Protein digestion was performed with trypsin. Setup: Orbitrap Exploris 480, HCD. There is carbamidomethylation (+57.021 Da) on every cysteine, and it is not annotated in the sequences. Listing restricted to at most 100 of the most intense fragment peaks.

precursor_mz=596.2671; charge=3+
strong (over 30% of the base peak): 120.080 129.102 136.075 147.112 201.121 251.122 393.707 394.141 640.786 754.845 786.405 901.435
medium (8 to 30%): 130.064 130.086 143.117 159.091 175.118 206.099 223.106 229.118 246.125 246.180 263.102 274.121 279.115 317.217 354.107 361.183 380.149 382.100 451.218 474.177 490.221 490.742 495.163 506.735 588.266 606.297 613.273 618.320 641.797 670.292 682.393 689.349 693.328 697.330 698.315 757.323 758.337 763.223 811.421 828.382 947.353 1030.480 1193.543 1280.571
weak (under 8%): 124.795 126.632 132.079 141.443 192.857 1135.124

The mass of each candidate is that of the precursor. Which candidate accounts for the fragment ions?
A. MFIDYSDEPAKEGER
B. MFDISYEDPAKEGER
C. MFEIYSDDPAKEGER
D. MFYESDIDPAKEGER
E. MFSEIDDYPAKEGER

(B)

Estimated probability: 0.99
Interpreted peaks: immonium F = 120.08; immonium Y = 136.08; y1 = 175.12; int(IS) = 201.12; int(DI) = 229.12; a2 = 251.12; int(FD) = 263.10; b2 = 279.12; y3 = 361.18; y7^2 = 393.71; b3 = 394.14; y8^2 = 451.22; y4 = 490.22; y9-18^2 = 506.74; y10-18^2 = 588.27; y5 = 618.32; y11^2 = 640.79; y6 = 689.35; y12^2 = 697.33; y13^2 = 754.85; b6 = 757.32; y7 = 786.41; y14^2 = 828.38; y8 = 901.44; y9 = 1030.48; y10 = 1193.54; y11 = 1280.57